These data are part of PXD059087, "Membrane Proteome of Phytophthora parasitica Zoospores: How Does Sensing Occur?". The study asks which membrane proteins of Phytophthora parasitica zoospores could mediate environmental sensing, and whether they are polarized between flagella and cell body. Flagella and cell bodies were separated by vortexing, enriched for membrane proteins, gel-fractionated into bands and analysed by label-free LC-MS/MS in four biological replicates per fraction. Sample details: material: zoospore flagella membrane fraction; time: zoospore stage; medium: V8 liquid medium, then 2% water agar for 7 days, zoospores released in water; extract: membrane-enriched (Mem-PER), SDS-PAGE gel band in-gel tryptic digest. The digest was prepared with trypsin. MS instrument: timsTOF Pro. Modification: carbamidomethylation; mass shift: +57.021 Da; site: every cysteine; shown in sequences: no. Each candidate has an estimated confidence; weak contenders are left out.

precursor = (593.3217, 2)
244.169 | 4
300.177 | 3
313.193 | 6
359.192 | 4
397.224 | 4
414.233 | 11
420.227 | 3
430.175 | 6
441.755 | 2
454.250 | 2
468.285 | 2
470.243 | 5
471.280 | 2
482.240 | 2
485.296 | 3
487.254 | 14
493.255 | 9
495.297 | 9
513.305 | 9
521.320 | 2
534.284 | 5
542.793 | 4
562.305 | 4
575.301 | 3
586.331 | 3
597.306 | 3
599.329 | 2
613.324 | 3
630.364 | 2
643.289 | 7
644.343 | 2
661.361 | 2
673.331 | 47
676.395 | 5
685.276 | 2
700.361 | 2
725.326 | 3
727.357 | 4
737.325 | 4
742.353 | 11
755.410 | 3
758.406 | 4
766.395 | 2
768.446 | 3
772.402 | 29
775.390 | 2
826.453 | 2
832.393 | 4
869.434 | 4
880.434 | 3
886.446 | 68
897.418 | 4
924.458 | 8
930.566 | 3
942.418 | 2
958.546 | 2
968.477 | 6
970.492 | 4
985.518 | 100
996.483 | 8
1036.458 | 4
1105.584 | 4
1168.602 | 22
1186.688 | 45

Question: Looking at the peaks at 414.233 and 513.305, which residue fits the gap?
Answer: Delta = 99.072; match: valine (V) (residue mass 99.068).

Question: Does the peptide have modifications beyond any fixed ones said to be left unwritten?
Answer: Negative.

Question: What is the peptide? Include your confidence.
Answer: TVVNVWQDPK
Certainty: near certain, 99%

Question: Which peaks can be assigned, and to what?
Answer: 985.518 (y8) | 886.446 (y7) | 673.331 (y5) | 772.402 (y6) | 487.254 (y4) | 414.233 (b4) | 493.255 (y8(2+)) | 495.297 (b5-H2O) | 513.305 (b5) | 924.458 (b8-H2O) | 968.477 (y8-NH3) | 430.175 (internal-WQD) | 534.284 (y9-NH3(2+)) | 359.192 (y3) | 244.169 (y2) | 542.793 (y9(2+))

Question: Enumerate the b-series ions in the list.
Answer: b4 and b5.